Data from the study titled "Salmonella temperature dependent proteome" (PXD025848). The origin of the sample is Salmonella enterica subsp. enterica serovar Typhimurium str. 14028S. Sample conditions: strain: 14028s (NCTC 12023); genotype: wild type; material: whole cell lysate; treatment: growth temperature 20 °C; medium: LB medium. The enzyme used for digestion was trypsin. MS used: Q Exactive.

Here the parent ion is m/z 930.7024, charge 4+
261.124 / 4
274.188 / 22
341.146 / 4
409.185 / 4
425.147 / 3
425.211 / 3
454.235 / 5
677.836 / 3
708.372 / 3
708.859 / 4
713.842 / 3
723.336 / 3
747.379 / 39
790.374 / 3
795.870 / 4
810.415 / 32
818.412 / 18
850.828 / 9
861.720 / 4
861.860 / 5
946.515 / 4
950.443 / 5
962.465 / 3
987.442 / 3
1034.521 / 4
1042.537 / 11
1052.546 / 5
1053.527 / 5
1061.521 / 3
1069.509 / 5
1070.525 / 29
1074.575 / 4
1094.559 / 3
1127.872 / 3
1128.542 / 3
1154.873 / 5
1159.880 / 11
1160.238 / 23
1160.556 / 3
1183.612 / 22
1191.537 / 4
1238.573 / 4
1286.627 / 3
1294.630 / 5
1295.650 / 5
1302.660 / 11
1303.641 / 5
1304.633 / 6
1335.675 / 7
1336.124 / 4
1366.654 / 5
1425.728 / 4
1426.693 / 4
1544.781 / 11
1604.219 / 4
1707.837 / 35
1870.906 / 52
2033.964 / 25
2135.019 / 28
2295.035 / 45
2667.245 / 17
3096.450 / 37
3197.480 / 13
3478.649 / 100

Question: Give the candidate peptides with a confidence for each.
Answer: EIPNEVRVDPYLC(+57.02)TYYYEINNQKAPFNDVR, confident

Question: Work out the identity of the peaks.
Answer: 1870.91 (y15) | 2295.04 (y18) | 747.38 (y6) | 1707.84 (y14) | 2135.02 (y17) | 2033.96 (y16) | 274.19 (y2) | 818.41 (y7) | 1159.88 (y28^3+) | 1302.66 (y11) | 1544.78 (y13) | 454.24 (b4) | 1294.63 (b11-H2O) | 1052.55 (b9) | 1295.65 (b11-NH3) | 1074.58 (y9) | 1425.73 (b12) | 1034.52 (b9-H2O) | 946.52 (y8) | 261.12 (internal PY) | 341.15 (internal PNE) | 425.15 (internal C(+57.02)TY) | 708.37 (y12^2+)

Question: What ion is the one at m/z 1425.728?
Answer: m/z 1425.728 is b12: the first 12 residues (EIPNEVRVDPYL), charge 1+.

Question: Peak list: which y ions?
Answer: y2, y6, y7, y8, y9, y11, y12, y13, y14, y15, y16, y17, y18 and y28.

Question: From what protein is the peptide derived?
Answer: Periplasmic oligopeptide-binding protein OppA (oppA, P06202, Salmonella typhimurium), residues 285 to 314; number of other genes with the same peptide: 11.

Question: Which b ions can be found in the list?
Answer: b4, b9 and b12.